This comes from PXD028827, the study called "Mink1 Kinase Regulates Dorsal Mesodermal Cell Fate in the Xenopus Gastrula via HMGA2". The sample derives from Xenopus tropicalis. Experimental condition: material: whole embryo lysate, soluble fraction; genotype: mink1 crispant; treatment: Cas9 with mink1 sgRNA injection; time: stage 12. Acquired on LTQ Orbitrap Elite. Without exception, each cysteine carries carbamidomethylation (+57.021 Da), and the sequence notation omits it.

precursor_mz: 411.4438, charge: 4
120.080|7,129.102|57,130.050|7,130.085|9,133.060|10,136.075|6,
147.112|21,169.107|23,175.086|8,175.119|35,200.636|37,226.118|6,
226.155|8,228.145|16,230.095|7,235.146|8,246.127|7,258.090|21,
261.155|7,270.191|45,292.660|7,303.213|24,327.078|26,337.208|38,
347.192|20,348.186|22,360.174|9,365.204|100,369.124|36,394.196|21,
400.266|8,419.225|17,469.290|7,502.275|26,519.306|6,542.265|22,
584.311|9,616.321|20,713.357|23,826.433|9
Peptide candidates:
  RAHPPCLEDS[Phospho]PKR (99%)
Chemical formula: C65H108N23O23PS; Residues whose order the peaks leave open: R1-A2, P4-C6, L7-S10
Peak labels: y1+ 175.12; y2+ 303.21; y3+ 400.27; y3++ 200.64; b2+ 228.15; b3+ 365.20; b6++ 360.17; y4-H3PO4+ 469.29; y4-H3PO4++ 235.15; y5-H3PO4+ 584.31; y5-H3PO4++ 292.66; y6-H3PO4+ 713.36; b3-H2O+ 347.19; a3+ 337.21; int(PK) 226.16; int(PC-CO) 230.10; int(PC) 258.09